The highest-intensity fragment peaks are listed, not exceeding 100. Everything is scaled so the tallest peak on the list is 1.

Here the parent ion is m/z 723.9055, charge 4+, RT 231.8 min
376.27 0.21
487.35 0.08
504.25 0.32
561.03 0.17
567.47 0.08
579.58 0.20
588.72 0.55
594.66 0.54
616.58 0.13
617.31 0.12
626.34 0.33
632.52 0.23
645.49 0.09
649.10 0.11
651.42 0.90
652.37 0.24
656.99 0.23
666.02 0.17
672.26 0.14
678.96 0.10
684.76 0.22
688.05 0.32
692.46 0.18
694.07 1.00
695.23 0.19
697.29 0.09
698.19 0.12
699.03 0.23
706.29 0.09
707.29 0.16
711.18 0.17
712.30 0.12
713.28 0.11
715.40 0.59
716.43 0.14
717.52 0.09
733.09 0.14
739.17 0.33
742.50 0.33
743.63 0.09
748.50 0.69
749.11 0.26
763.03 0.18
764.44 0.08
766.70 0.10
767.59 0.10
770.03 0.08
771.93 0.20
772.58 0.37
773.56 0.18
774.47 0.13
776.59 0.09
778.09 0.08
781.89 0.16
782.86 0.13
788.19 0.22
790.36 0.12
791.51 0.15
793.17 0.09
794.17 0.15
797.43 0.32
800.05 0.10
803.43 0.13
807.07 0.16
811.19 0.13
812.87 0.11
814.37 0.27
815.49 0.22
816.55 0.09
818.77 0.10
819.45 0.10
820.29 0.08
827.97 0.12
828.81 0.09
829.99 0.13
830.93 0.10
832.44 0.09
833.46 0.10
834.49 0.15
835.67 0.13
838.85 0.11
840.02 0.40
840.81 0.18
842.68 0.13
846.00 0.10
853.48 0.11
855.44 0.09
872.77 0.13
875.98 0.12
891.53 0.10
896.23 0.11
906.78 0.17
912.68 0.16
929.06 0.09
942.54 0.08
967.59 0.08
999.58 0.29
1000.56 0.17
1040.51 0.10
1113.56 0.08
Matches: {"[TMT6plex]-K[TMT6plex]WNFVYVFHTLGQYFQK[TMT6plex]": "98%"}
PTMs: a TMT 6/10/11-plex tag on the N-terminus, a TMT 6/10/11-plex tag on K1 and a TMT 6/10/11-plex tag on K17 | Calculated mass: 2891.6095 Da | Bonds covered: 9 of 16 | Organism: Rattus norvegicus | Residues whose order the peaks leave open: K1-V5, Y6-F8, H9-T10
Labelled peaks: 376.27 y1 +K[TMT6plex]; 504.25 y2 +Q; 651.42 y3 +F; 814.37 y4 +Y; 942.54 y5 +Q; 999.58 y6 +G; 567.47 b5++; 771.93 b8++ +YVF; 594.66 b10+++ +HT; 694.07 b13+++ +LGQ; 487.35 y2-NH3; 797.43 b15+++ or y4-NH3; 652.37 y3 isotope; 1000.56 y6 isotope

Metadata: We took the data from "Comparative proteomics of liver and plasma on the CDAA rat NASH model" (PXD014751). organism=Rattus norvegicus. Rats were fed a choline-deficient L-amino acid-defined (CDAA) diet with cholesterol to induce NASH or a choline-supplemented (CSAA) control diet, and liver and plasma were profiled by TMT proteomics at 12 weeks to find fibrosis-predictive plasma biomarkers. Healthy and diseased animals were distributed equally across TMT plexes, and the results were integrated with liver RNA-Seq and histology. Sample details: strain: Han Wistar (RjHan:WI); time: 12 weeks on diet; diet: CDAA and CSAA animals mixed in one TMT plex. Digestion enzyme: trypsin. Fragment spectra were generated by CID and measured on Orbitrap Fusion Lumos. MS2 resolution: low (0.5 m/z tolerance).